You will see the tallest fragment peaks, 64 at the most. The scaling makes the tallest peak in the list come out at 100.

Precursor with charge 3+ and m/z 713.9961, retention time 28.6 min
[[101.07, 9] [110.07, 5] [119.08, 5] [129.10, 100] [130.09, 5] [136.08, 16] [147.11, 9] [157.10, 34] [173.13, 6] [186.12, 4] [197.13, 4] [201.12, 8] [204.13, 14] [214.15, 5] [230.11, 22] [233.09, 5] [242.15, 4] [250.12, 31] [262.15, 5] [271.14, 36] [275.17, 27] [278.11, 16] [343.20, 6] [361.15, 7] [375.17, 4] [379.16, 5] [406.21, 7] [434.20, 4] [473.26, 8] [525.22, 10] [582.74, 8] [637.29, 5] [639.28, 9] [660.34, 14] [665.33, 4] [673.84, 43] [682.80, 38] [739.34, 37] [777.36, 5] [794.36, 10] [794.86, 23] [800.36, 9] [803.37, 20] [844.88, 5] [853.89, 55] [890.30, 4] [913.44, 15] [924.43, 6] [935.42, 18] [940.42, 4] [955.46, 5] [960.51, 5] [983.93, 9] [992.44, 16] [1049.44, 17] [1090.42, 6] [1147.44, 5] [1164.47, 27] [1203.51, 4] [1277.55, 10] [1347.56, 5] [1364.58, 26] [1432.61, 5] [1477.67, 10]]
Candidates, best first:
1. GVNYTQLSIDNC[Carbamidomethyl]DRNDAGK (confidence 99%)
Elemental formula: C86H138N28O34S; Calculated monoisotopic mass: 2138.9651 Da; Bond coverage: 13 of 18; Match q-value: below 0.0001; Protein: Titin (TTN, Q8WZ42); Residues: 25001-25019; Protein's organism: Homo sapiens; Residues the ladder does not order: G1-V2, N11-D13, R14-D16
Assignments: 129.10 (a2), 853.89 (y15²⁺), 682.80 (y12²⁺), 739.34 (y13²⁺), 271.14 (b3), 157.10 (b2), 250.12 (int NY-CO), 275.17 (y3), 1164.47 (y10), 1364.58 (y12), 794.86 (y14-NH3²⁺), 230.11 (int TQ), 803.37 (y14²⁺), 1049.44 (y9), 136.08 (imm. Y), 278.11 (int NY), 992.44 (y17²⁺), 204.13 (y2), 660.34 (y6), 1277.55 (y11), 794.36 (y14-H2O²⁺), 525.22 (y9²⁺), 1477.67 (y13), 639.28 (y11²⁺), 147.11 (y1), 983.93 (y17-NH3²⁺), 101.07 (imm. Q), 201.12 (int LS), 582.74 (y10²⁺), 406.21 (a4), 361.15 (int NYT-H2O), 173.13 (int LS-CO), 343.20 (int TQL), 844.88 (y15-H2O²⁺), 1147.44 (y10-NH3), 130.09 (y1-NH3), 214.15 (int QL-CO), 1347.56 (y12-NH3), 379.16 (int NYT), 434.20 (b4), 186.12 (y2-H2O), 242.15 (int QL)

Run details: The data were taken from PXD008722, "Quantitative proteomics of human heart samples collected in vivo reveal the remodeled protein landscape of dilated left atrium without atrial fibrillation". The sample was obtained from Homo sapiens. Sample details: material: right atrium biopsy; clinical group: mitral valve regurgitation; fraction: 6. Enzymatic digestion was performed using trypsin. Instrument: Q Exactive (fragmentation by HCD).